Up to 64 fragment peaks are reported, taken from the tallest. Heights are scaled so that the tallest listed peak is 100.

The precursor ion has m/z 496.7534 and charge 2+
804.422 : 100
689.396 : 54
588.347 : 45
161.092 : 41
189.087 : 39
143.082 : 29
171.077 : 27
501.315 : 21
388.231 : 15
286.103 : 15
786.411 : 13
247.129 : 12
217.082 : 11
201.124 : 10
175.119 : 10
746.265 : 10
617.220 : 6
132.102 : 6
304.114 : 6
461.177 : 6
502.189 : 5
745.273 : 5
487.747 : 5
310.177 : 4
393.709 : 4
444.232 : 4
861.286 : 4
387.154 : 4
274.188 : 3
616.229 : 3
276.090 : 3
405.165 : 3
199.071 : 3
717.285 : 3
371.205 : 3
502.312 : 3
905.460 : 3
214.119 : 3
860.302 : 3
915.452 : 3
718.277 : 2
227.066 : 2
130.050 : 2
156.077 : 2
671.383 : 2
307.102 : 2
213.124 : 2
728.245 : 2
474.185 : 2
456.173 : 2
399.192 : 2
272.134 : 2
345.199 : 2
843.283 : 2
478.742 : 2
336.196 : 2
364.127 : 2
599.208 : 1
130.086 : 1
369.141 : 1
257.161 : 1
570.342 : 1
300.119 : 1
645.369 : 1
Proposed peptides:
1. STDTSINVR, probability 99%
Formula: C39H69N13O17 | Calculated mass: 991.4934 Da | Precursor mass error: -1.2 ppm | Cleavages seen: 7 of 8 | Protein match: DNA, SC111 (AO090701000579, Q2U842) | Location: 640-648 | Observed mass: 991.492 Da
Peak assignments: a2 161.092; b2-H2O 171.077; y1 175.119; b2 189.087; internal-TD-H2O 199.071; internal-SI 201.124; internal-NV 214.119; internal-TD 217.082; y2-NH3 257.161; y2 274.188; b3-H2O 286.103; b3 304.114; y6-H2O++ 336.196; y6++ 345.199; y3-NH3 371.205; b4-H2O 387.154; y3 388.231; y7-H2O++ 393.709; b4 405.165; y8-H2O++ 444.232; b5-H2O 474.185; parent-H2O++ 487.747; y4 501.315; y5-H2O 570.342; y5 588.347; y6-H2O 671.383; y6 689.396; y7-H2O 786.411; y7 804.422

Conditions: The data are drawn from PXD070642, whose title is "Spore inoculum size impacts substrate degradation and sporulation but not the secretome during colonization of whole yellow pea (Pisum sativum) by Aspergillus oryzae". The study covers Lathyrus oleraceus and Aspergillus oryzae RIB40. Sample details: material: aqueous extract of colonized pea; time: 7 days; medium: whole yellow pea (solid-state fermentation). Proteins were subjected to digestion with trypsin. The instrument was Orbitrap Exploris 480.